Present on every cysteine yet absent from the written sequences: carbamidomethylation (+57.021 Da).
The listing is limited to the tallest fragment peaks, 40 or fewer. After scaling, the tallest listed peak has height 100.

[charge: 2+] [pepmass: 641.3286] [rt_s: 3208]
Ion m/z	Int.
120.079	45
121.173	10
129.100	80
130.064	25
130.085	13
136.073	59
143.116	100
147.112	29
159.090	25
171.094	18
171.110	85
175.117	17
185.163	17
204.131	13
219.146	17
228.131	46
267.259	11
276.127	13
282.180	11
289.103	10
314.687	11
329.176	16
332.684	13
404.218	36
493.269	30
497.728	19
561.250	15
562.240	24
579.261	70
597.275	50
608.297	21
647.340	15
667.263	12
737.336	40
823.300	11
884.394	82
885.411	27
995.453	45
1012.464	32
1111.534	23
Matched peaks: 147.112: y1 +K, 493.269: y4 +FQA, 608.297: y5 +D, 737.336: y6 +E, 884.394: y7 +F, 1012.464: y8 +Q, 1111.534: y9 +V, 171.110: b2 +AV, 129.100: y1-H2O, 130.085: y1-NH3, 329.176: y3-NH3, 995.453: y8-NH3, 497.728: y8-H2O(2+), 143.116: a2, 228.131: internal-VQ, 120.079: immonium F
Peptide: AVVQFEDFQAK (confidence 99%)
Chemical formula: C59H88N14O18
Monoisotopic mass: 1280.6401 Da
Bond coverage: 7 of 10
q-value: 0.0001
Observed mass: 1280.643 Da

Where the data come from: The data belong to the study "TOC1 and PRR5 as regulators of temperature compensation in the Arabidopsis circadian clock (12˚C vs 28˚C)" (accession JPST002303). The sample was taken from Arabidopsis thaliana. The digest was prepared with trypsin. These are HCD spectra acquired on Orbitrap Exploris 480.